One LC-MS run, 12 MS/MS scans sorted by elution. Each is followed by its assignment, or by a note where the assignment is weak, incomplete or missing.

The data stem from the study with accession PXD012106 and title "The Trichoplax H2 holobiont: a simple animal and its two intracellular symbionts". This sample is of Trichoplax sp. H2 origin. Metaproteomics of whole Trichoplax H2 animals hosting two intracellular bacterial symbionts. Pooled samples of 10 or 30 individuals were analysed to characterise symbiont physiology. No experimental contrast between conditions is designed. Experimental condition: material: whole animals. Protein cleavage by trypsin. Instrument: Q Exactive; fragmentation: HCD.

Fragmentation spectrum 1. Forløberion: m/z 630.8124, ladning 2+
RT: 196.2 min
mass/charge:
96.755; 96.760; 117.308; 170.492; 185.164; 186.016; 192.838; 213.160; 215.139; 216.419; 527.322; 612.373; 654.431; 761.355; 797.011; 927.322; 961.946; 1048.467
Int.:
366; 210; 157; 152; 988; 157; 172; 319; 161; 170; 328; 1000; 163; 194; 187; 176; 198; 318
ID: VISAEGEQNASR
Probability: 60%
Ion assignments: 185.16 a2 | 213.16 b2 | 761.36 y7 | 1048.47 y10

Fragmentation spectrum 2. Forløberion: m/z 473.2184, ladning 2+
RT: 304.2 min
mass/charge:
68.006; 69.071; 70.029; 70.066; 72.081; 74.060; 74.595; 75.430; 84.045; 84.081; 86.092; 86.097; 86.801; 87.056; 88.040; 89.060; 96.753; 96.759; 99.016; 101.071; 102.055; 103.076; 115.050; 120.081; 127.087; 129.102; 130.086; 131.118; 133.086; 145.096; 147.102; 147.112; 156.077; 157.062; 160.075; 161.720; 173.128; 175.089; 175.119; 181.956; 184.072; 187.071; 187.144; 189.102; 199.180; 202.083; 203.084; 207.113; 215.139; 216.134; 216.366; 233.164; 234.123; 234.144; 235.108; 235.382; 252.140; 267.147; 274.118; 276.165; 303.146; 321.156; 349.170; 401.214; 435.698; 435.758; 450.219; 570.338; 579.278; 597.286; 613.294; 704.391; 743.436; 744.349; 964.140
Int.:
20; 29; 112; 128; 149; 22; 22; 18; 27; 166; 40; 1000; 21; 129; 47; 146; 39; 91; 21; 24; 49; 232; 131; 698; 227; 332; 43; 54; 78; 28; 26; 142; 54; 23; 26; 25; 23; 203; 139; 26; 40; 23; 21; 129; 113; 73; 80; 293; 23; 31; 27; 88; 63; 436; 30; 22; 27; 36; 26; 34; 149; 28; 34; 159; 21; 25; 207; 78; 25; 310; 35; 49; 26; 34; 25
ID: GGSFFTDSK
Probability: 99%
Monoisotopic mass: 944.4240 Da | Intensity explained: 38% | Protein: MAM domain-containing protein (TRIADDRAFT_59475, B3S5U1) | Location: 1523-1531
Ion assignments: 74.06 imm(T) | 84.08 imm(K-NH3) | 87.06 a2 | 88.04 imm(D) | 115.05 b2 | 120.08 imm(F) | 129.10 y1-H2O | 130.09 y1-NH3 | 147.11 y1 | 184.07 b3-H2O | 202.08 b3 | 216.13 y2-H2O | 234.14 y2 | 349.17 y3 | 435.70 y8-H2O²⁺ | 450.22 y4 | 579.28 y5-H2O | 597.29 y5 | 744.35 y6

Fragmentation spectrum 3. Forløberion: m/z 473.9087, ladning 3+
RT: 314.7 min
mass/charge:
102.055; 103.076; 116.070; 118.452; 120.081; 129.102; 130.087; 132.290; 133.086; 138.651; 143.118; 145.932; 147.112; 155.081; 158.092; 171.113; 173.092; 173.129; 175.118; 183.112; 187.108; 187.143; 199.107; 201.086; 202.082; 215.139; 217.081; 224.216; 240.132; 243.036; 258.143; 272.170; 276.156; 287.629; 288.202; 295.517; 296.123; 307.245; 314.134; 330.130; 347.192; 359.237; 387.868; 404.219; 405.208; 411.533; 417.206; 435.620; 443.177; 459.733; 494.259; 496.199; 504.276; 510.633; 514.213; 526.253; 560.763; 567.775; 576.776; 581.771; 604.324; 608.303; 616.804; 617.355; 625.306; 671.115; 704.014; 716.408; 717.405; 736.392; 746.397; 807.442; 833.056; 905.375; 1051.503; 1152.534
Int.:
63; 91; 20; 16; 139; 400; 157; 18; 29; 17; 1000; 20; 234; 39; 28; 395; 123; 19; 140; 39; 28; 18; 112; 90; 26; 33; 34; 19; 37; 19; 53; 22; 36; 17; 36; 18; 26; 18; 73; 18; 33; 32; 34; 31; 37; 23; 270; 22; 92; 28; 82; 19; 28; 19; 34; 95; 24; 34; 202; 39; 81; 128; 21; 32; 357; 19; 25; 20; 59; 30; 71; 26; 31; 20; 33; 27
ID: AVPTDEAKNFAEK
Probability: 99%
Monoisotopic mass: 1418.7042 Da | Intensity explained: 75% | Protein: Uncharacterized protein (TRIADDRAFT_63185, B3RM76) | Location: 133-145
Ion assignments: 102.06 imm(E) | 120.08 imm(F) | 129.10 y1-H2O | 130.09 y1-NH3 | 143.12 a2 | 147.11 y1 | 171.11 b2 | 173.09 internal-EA-CO | 199.11 internal-PT | 201.09 internal-EA | 217.08 internal-TD | 258.14 y2-H2O | 276.16 y2 | 296.12 internal-PTD-H2O | 314.13 internal-PTD | 347.19 y3 | 404.22 y7²⁺ | 417.21 y11³⁺ | 443.18 internal-PTDE | 459.73 y8-H2O²⁺ | 494.26 y4 | 514.21 internal-PTDEA | 526.25 y9²⁺ | 567.78 y10-H2O²⁺ | 576.78 y10²⁺ | 608.30 y5 | 625.31 y11²⁺ | 736.39 y6 | 807.44 y7 | 1051.50 y9 | 1152.53 y10

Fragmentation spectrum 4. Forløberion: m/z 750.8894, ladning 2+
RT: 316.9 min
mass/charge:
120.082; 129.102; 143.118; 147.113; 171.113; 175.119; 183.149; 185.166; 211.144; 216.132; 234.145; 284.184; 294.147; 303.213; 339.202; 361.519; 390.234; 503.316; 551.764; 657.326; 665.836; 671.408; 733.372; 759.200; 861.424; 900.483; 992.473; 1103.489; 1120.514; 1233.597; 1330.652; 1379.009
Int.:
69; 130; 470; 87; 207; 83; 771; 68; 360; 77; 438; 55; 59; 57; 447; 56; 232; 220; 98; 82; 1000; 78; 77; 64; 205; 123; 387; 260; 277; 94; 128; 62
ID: GLPAGLAEVEM(+15.99)IER
Probability: 80%
Other candidates: AVPFPEGLAEDIDK, probability 10%
Ion assignments under the best match: 143.12 a2 | 171.11 b2 | 175.12 y1 | 183.15 internal-LP-CO | 211.14 internal-LP | 339.20 b4 | 657.33 y12-NH3²⁺ | 665.84 y12²⁺ | 992.47 y8 | 1233.60 y11 | 1330.65 y12

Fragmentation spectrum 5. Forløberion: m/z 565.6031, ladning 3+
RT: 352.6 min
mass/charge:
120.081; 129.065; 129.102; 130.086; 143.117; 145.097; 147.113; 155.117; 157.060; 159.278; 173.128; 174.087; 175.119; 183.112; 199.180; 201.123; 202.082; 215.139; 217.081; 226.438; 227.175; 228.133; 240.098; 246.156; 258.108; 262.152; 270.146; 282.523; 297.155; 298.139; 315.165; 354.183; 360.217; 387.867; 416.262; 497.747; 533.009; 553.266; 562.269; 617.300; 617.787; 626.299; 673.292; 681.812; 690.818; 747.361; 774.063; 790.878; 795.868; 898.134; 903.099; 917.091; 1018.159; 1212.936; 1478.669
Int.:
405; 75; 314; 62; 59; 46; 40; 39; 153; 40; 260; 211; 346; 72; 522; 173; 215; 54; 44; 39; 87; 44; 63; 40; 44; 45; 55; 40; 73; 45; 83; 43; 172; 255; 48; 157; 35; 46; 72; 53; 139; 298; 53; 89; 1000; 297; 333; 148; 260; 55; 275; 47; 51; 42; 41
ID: NSIEQEC(+57.02)DRFGALR
Probability: 99%
Monoisotopic mass: 1693.7842 Da | Intensity explained: 58% | Protein: RNA-binding protein 15B (TRIADDRAFT_56787, B3RWL0) | Location: 351-364
Ion assignments: 120.08 imm(F) | 129.07 internal-GA | 173.13 internal-SI-CO | 174.09 a2 | 175.12 y1 | 183.11 internal-SI-H2O | 201.12 internal-SI | 202.08 b2 | 240.10 internal-EQ-H2O | 258.11 internal-EQ | 297.16 b3-H2O | 298.14 b3-NH3 | 315.17 b3 | 360.22 y6²⁺ | 416.26 y4 | 497.75 y8²⁺ | 553.27 y9-H2O²⁺ | 562.27 y9²⁺ | 617.79 y10-NH3²⁺ | 626.30 y10²⁺ | 681.81 y11-H2O²⁺ | 690.82 y11²⁺ | 747.36 y12²⁺ | 790.88 y13²⁺

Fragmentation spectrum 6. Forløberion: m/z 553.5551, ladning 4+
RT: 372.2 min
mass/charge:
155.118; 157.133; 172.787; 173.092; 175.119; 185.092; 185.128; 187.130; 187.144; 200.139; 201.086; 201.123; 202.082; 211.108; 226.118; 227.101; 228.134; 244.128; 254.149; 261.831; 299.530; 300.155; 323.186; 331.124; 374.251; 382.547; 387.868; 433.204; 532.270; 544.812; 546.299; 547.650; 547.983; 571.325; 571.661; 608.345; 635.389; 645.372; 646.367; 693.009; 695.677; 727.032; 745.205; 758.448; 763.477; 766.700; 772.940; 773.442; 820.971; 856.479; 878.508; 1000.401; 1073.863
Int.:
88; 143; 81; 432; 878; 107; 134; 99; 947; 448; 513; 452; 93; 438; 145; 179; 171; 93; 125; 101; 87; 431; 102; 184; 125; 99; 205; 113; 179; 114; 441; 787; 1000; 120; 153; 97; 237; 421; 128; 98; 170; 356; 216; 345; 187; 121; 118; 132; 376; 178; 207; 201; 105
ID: ADLAEAPESNTKLILVGDKAR
Probability: 90%
Monoisotopic mass: 2210.1907 Da | Intensity explained: 41% | Protein: ATP synthase subunit gamma (TRIADDRAFT_63188, B3RI33) | Location: 92-112
Ion assignments: 175.12 y1 | 300.16 b3 | 323.19 y6²⁺ | 331.12 internal-ESN | 374.25 y3 | 546.30 y5 | 547.65 y15³⁺ | 547.98 y15³⁺ M+1 | 571.33 y16³⁺ | 571.66 y16³⁺ M+1 | 645.37 y6 | 758.45 y7 | 820.97 y15²⁺ | 856.48 y16²⁺

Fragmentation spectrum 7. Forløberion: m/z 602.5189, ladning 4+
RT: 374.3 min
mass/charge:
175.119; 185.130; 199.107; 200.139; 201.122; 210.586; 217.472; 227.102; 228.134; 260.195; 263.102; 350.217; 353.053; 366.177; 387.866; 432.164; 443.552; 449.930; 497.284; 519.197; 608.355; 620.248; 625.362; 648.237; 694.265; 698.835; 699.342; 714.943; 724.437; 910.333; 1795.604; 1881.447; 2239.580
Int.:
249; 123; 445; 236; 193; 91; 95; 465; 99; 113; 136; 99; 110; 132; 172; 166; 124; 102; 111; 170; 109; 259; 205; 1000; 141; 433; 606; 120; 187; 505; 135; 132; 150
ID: RC(+57.02)DSEFDTPEEGMEVEVHIK
Probability: 90%
Monoisotopic mass: 2406.0468 Da | Intensity explained: 49% | Protein: peptidylprolyl isomerase (TRIADDRAFT_51478, B3RJB5) | Location: 149-168
Ion assignments: 260.20 y2 | 350.22 internal-VHI | 366.18 internal-EVH | 432.16 b3 | 519.20 b4 | 625.36 y5 | 648.24 b5 | 698.84 y12²⁺ | 699.34 y12²⁺ M+1 | 724.44 y6 | 910.33 b7

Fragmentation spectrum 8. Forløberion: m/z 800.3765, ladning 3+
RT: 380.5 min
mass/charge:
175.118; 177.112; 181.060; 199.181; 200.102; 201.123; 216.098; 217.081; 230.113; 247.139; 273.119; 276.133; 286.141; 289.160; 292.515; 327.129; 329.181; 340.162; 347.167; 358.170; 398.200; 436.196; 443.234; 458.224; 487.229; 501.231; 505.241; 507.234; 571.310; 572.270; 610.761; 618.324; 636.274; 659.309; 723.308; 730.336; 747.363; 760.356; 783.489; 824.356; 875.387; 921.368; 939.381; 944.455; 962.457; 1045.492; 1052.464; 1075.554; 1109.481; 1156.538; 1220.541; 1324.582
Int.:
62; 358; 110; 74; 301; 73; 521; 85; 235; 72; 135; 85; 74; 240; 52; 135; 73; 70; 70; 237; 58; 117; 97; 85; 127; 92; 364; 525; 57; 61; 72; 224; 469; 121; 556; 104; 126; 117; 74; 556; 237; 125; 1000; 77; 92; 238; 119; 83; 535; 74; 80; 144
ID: SAAQFLESQISQGLDTSEAM(+15.99)NR
Probability: 99%
Monoisotopic mass: 2398.1071 Da | Intensity explained: 88%
Ion assignments: 175.12 y1 | 200.10 internal-AQ | 201.12 internal-IS | 216.10 internal-SQ | 217.08 internal-ES | 230.11 b3 | 273.12 internal-SQG | 276.13 internal-QF | 286.14 internal-GLD | 289.16 y2 | 329.18 internal-SQI | 340.16 b4-H2O | 347.17 internal-AQF | 358.17 b4 | 436.20 y3 | 443.23 y4-CH4SO | 458.22 internal-LESQ | 487.23 b5-H2O | 505.24 b5 | 507.23 y4 | 610.76 y11-NH3²⁺ | 618.32 b6 | 636.27 y5 | 659.31 y6-CH4SO | 723.31 y6 | 730.34 b7-NH3 | 747.36 b7 | 760.36 y7-CH4SO | 824.36 y7 | 875.39 y8-CH4SO | 921.37 y8-H2O | 939.38 y8 | 944.46 b9-H2O | 962.46 b9 | 1045.49 y10-CH4SO | 1052.46 y9 | 1075.55 b10 | 1109.48 y10 | 1156.54 y21²⁺ | 1324.58 y12

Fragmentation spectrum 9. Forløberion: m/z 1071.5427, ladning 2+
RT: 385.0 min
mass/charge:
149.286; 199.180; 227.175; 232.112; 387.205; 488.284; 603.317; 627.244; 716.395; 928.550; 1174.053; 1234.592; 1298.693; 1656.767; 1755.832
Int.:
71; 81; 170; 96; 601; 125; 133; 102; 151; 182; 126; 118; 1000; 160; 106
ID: IIC(+57.02)VNDEPTGDVLLDEALR
Probability: 90%
Monoisotopic mass: 2141.0674 Da | Intensity explained: 76% | Protein: Golgi phosphoprotein 3 (TRIADDRAFT_23040, B3RSG5) | Location: 109-127
Ion assignments: 199.18 a2 | 227.18 b2 | 387.21 b3 | 488.28 y4 | 603.32 y5 | 716.40 y6 | 928.55 y8 | 1298.69 y12

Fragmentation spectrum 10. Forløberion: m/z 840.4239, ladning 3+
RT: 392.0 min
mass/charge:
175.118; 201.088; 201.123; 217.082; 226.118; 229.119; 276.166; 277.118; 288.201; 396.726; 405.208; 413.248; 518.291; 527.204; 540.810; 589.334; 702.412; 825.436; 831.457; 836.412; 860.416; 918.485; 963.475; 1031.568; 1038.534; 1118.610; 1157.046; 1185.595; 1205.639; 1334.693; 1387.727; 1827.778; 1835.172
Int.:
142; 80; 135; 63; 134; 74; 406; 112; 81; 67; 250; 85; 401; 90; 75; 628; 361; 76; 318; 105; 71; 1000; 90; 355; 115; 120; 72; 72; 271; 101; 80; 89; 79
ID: GIKNPQGEDVFESSLSELALETR
Probability: 99%
Monoisotopic mass: 2518.2551 Da | Intensity explained: 83% | Protein: Nuclear pore protein (TRIADDRAFT_49781, B3RJ10) | Location: 559-581
Ion assignments: 175.12 y1 | 201.12 internal-SL | 217.08 internal-ES | 226.12 internal-PQ | 276.17 y2 | 277.12 internal-FE | 405.21 y3 | 413.25 b4 | 518.29 y4 | 589.33 y5 | 702.41 y6 | 831.46 y7 | 836.41 b16-NH3²⁺ | 918.49 y8 | 1031.57 y9 | 1038.53 b10 | 1118.61 y10 | 1185.60 b11 | 1205.64 y11 | 1334.69 y12

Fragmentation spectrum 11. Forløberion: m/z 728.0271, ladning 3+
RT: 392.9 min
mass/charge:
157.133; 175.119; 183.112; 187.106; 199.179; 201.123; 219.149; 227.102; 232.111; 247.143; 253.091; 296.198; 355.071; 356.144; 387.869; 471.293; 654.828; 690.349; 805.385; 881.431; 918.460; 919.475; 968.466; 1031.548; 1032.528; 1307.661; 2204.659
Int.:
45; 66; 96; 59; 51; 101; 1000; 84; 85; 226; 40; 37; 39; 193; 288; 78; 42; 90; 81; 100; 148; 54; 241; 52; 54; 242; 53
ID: FVSSPEEVFEIIDEGKSNR
Probability: 90%
Monoisotopic mass: 2181.0590 Da | Intensity explained: 71% | Protein: Kinesin-like protein (TRIADDRAFT_54045, B3RQY5) | Location: 172-190
Ion assignments: 175.12 y1 | 187.11 internal-VS | 219.15 a2 | 227.10 internal-PE | 247.14 b2 | 356.14 internal-PEE | 690.35 y6 | 805.39 y7 | 881.43 y15²⁺ | 918.46 y8 | 968.47 y17²⁺ | 1031.55 y9 | 1307.66 y11

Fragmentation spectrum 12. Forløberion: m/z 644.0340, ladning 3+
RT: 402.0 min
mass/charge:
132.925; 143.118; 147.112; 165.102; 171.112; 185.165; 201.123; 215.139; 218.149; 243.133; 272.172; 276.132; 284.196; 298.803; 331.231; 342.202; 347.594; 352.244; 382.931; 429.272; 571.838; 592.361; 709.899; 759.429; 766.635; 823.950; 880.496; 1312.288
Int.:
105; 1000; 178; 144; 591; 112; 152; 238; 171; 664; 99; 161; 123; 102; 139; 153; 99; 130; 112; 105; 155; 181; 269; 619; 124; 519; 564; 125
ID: AVIEVFEGLDKVEGILAK
Probability: 99%
Monoisotopic mass: 1929.0823 Da | Intensity explained: 79% | Protein: GST C-terminal domain-containing protein (TRIADDRAFT_24899, B3RX23) | Location: 210-227
Ion assignments: 143.12 a2 | 147.11 y1 | 171.11 b2 | 201.12 y2-NH3 | 215.14 internal-IE-CO | 218.15 y2 | 243.13 internal-IE | 284.20 b3 | 331.23 y3 | 342.20 internal-VIE | 429.27 y8²⁺ | 571.84 y11²⁺ | 709.90 y13²⁺ | 759.43 y14²⁺ | 823.95 y15²⁺ | 880.50 y16²⁺